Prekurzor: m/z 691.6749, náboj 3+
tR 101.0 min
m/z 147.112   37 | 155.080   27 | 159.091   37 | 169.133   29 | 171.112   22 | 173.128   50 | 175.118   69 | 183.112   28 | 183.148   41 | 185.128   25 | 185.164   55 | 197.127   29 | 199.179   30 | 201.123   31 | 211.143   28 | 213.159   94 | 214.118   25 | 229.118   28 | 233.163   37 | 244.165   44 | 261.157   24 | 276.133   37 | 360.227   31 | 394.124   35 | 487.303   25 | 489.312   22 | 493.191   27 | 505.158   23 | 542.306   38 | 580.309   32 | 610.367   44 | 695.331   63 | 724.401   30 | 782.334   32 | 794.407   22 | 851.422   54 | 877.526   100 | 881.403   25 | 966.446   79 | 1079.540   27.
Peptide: IFQDYDVIIDGVDNFTAK
Conf.: 99%
Mods: none; Chemical formula: C95H141N21O31; Error: -3.5 ppm; Bonds covered: 10 of 17; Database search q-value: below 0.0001; Protein match: Molybdopterin-synthase adenylyltransferase (thiF, A0A0K2GCY6); Location: 117-134; Species: Nitrospira moscoviensis; Neutral mass: 2072.003 Da; Order taken from the database: I1-F2, Q3-D6, N14-A17
Peak labels:
m/z 147.112   37 (y1) | 155.080   27 (n/a) | 159.091   37 (n/a) | 169.133   29 (n/a) | 171.112   22 (n/a) | 173.128   50 (n/a) | 175.118   69 (n/a) | 183.112   28 (n/a) | 183.148   41 (n/a) | 185.128   25 (n/a) | 185.164   55 (n/a) | 197.127   29 (n/a) | 199.179   30 (n/a) | 201.123   31 (y2-17) | 211.143   28 (n/a) | 213.159   94 (n/a) | 214.118   25 (n/a) | 229.118   28 (n/a) | 233.163   37 (a2) | 244.165   44 (n/a) | 261.157   24 (b2) | 276.133   37 (n/a) | 360.227   31 (n/a) | 394.124   35 (int(DYD)) | 487.303   25 (n/a) | 489.312   22 (n/a) | 493.191   27 (int(DYDV)) | 505.158   23 (n/a) | 542.306   38 (n/a) | 580.309   32 (y5) | 610.367   44 (n/a) | 695.331   63 (y6) | 724.401   30 (n/a) | 782.334   32 (b6) | 794.407   22 (y7) | 851.422   54 (y8) | 877.526   100 (n/a) | 881.403   25 (b7) | 966.446   79 (y9) | 1079.540   27 (y10).

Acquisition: Taxonomy: Nitrospira moscoviensis. Recorded for this sample: run type: fraction series; strain: M-1; genome: NZ_CP011801.1; material: cells; medium: NOB mineral salts medium with nitrite; setting: membrane bioreactor, steady state; extract: soluble protein fraction, high pH reversed-phase fractionated; fraction: high pH fraction 8. Peptides were produced with trypsin as the protease. Acquisition instrument: Q Exactive.